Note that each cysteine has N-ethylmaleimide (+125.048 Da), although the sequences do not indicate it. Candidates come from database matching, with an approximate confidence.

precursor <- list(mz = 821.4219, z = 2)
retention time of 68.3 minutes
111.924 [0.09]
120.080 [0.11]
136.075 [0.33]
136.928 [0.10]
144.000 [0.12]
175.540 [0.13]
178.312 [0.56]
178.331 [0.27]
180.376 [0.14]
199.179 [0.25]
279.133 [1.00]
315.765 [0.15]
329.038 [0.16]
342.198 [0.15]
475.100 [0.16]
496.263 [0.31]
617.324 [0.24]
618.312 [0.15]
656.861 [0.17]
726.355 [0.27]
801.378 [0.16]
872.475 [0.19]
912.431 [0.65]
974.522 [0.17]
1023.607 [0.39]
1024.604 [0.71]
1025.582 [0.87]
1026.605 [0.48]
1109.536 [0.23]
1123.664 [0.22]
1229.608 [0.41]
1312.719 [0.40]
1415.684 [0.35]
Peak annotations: 496.263 is y4+, 726.355 is y6+ +TE, 912.431 is y7+ +W, 1229.608 is y10+ +GFI, 1415.684 is y12+ +DA, 342.198 is b3+ +LID, 617.324 is b6+ +AGF, 199.179 is a2+, 120.080 is immonium F
Match: LIDAGFIWTEPHSR, probability 0.99
Mods: none | Molecular formula: C76H112N20O21 | Monoisotopic mass: 1640.8311 Da | Explained intensity: 27% | Backbone bonds with an ion: 7 of 13 | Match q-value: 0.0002

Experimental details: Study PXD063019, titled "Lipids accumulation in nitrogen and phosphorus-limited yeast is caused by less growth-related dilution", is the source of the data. The study's record names Yarrowia lipolytica and Rhodotorula toruloides. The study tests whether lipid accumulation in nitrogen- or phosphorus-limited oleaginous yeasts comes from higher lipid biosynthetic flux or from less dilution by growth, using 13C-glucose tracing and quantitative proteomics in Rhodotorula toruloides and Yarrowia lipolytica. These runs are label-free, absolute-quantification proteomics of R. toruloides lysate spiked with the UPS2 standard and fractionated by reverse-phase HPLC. Sample details: strain: IFO0880; material: cells; method: label-free data-dependent acquisition, Orbitrap Fusion Lumos. Protease for the digest: trypsin. Precursor fragmentation: HCD.